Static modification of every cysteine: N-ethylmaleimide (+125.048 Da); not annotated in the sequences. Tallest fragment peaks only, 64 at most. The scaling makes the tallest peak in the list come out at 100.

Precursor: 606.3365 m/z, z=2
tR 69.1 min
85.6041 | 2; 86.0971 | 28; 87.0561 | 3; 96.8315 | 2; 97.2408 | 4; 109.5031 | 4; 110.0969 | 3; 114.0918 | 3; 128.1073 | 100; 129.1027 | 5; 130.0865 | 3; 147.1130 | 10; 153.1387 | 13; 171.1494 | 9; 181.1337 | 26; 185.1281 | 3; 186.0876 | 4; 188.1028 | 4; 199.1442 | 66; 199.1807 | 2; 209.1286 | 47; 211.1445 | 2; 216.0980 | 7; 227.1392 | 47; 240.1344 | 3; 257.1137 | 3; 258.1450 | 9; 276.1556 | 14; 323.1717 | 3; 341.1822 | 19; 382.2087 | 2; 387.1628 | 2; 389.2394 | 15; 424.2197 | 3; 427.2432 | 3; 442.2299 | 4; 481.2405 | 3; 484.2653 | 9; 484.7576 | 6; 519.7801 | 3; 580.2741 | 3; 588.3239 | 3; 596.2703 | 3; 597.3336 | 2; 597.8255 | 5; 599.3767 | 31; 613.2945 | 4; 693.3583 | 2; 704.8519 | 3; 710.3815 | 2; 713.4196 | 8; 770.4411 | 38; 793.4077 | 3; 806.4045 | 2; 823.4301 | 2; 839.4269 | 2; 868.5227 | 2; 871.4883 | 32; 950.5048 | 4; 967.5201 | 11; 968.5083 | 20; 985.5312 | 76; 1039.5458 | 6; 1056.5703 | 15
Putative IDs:
1. [+42.0106]-LANTGNPIIEK [55%]
Assigned peaks:
y1: 147.1130
y2: 276.1556
y3: 389.2394
y5: 599.3767
y6: 713.4196
y7: 770.4411
y8: 871.4883
y9: 985.5312
y10: 1056.5703
b2: 227.1392
b3: 341.1822
b4: 442.2299
b6: 613.2945
b8: 823.4301
y1-H2O: 129.1027
y1-NH3: 130.0865
y2-H2O: 258.1450
y8-H2O(2+): 427.2432
y9-H2O: 967.5201
y9-NH3: 968.5083
y9-H2O(2+): 484.2653
y9-NH3(2+): 484.7576
y10-NH3: 1039.5458
y10-H2O(2+): 519.7801
b2-H2O: 209.1286
b3-H2O: 323.1717
b4-H2O: 424.2197
b5-H2O: 481.2405
b6-NH3: 596.2703
b8-NH3: 806.4045
a1: 128.1073
a2: 199.1442
p-H2O(2+): 597.3336
p-NH3(2+): 597.8255
int. AN: 186.0876
int. NT-CO: 188.1028
int. PI: 211.1445
int. NT: 216.0980
int. GNPI: 382.2087
int. NTGN: 387.1628
immonium L/I: 86.0971
immonium N: 87.0561

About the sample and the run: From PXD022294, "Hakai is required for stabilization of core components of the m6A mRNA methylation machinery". The sample under study is from Drosophila melanogaster. Recorded for this sample: strain: S2R+; material: cells; silac mix: Hakai knockdown (heavy) vs lacZ control knockdown (light), forward. Cleaved with trypsin. The fragmentation method was HCD, and the measurements were made on Q Exactive Plus.